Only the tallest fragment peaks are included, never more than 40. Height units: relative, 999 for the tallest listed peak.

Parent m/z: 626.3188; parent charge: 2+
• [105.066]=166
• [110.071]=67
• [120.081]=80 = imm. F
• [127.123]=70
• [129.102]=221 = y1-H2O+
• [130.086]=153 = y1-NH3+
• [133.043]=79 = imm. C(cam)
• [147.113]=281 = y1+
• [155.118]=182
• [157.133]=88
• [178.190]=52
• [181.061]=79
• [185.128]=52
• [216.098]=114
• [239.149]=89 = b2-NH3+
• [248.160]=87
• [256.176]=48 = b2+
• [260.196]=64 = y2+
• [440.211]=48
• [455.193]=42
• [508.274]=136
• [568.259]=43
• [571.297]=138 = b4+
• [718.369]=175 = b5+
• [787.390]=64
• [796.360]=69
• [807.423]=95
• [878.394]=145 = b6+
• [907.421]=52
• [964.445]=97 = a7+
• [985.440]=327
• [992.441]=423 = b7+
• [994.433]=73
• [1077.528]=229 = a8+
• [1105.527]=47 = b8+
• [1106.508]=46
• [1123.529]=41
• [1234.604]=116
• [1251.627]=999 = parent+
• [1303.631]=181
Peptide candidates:
  VRWEFC[Carbamidomethyl]NLK: confident
Modifications: carbamidomethylation on C6; Chemical formula: C57H86N16O14S; Share of listed intensity explained: 59%; Cleavages seen: 6 of 8; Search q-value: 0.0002

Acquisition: Sample conditions: material: cells. The enzyme used for digestion was trypsin. Tandem mass spectra were obtained on Orbitrap Fusion Lumos.